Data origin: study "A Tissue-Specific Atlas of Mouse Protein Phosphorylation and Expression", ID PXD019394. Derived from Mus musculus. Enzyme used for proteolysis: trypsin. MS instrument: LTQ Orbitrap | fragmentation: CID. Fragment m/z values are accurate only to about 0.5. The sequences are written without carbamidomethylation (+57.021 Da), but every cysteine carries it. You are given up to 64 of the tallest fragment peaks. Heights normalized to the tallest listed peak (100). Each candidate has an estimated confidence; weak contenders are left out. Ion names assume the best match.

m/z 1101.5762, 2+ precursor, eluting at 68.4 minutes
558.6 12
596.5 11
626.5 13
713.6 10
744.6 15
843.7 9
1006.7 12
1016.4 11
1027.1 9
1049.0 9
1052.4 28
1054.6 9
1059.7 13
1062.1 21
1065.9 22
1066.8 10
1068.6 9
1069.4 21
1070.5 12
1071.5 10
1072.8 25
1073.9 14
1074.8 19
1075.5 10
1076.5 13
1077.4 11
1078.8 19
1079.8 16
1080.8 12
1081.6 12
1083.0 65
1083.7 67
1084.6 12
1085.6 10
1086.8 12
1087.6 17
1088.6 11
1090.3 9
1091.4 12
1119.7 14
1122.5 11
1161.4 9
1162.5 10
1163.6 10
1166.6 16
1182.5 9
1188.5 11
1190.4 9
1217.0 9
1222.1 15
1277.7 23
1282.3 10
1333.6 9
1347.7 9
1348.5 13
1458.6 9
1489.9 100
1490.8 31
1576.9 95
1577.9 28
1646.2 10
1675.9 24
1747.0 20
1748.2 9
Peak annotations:
y14: 1489.9
y15: 1576.9
b12: 1083.7
y14 isotope: 1490.8
y15 isotope: 1577.9
y16: 1675.9
y12: 1277.7
y17: 1747.0
y7: 744.6
y10: 1119.7
b7: 626.5
y9: 1006.7
y5: 558.6
b12 isotope: 1084.6
b8: 713.6
y8: 843.7
Candidate: APSSLAVSPDGTLYVADLGNVR
Confidence: 99%
Modifications: none
Elemental formula: C96H156N26O33
Precursor error: +2.3 ppm
Intensity explained: 42%
Cleavages seen: 10 of 21
Protein: Teneurin-1 (Tenm1, Q9WTS4)
Stretches of unproven order: A1-L5, P9-D10, G11-T12, A16-D17, L18-R22